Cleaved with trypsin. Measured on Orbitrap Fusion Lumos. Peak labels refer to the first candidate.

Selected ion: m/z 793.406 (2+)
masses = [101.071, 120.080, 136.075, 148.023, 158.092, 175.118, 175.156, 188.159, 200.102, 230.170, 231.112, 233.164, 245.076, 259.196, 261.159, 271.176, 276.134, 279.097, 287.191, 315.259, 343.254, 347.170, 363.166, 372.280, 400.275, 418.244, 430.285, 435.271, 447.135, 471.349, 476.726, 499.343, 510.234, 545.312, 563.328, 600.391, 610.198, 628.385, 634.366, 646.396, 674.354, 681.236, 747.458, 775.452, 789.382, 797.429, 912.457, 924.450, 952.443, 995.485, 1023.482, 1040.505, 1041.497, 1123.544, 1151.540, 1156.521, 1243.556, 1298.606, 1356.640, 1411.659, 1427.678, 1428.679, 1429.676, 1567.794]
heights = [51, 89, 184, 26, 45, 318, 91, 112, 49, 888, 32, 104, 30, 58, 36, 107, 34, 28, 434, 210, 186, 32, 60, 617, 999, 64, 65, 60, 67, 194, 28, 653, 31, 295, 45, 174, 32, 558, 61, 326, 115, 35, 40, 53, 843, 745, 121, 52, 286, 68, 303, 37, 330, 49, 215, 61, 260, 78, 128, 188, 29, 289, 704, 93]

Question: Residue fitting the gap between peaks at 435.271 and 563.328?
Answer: The gap amounts to 128.057; the matching residue is glutamine (Q) at residue mass 128.059.

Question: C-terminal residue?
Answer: R, arginine.

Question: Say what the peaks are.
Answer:
- y1 +R, 175.118
- y3 +FI, 435.271
- y4 +Q, 563.328
- y5 +A, 634.366
- y6 +Y, 797.429
- y7 +D, 912.457
- y8 +E, 1041.497
- y9 +D, 1156.521
- y10 +S, 1243.556
- b1 +(tmt)-L, 343.254
- b2 +S, 430.285
- b3 +D, 545.312
- b4 +E, 674.354
- b5 +D, 789.382
- b6 +Y, 952.443
- b7 +A, 1023.482
- b8 +Q, 1151.540
- b9 +F, 1298.606
- y1-17, 158.092
- y2-17, 271.176
- y3-17, 418.244
- a1, 315.259
- a6, 924.450
- a7, 995.485
- a8, 1123.544
- internal-AQ, 200.102
- internal-FI-28, 233.164
- internal-DE, 245.076
- internal-FI, 261.159
- internal-QF, 276.134
- internal-DY, 279.097
- internal-AQF, 347.170
- internal-YAQ, 363.166
- internal-SDED, 447.135
- internal-YAQF, 510.234
- imm. Q, 101.071
- imm. F, 120.080
- imm. Y, 136.075
- tag ion, 230.170

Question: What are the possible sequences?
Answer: (tmt)-LSDEDYAQFIR
Chance of being right: 99%
Could also be: none close

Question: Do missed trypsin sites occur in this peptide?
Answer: No missed sites.

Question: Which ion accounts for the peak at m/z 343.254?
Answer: Ion: b1. m/z: 343.254. Corresponds to the first residue (L), charge 1+.

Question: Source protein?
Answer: Small ribosomal subunit protein uS9m (Mrps9, Q9D7N3), residues 207 to 217.

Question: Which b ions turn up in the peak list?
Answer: b1, b2, b3, b4, b5, b6, b7, b8 and b9.